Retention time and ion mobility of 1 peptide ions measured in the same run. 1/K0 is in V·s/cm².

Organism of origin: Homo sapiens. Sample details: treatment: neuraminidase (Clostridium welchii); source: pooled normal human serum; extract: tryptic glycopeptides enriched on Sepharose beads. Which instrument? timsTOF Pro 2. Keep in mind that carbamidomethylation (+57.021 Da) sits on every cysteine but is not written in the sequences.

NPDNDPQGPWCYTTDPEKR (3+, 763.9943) RT 11.5 min; 1/K0 = 0.924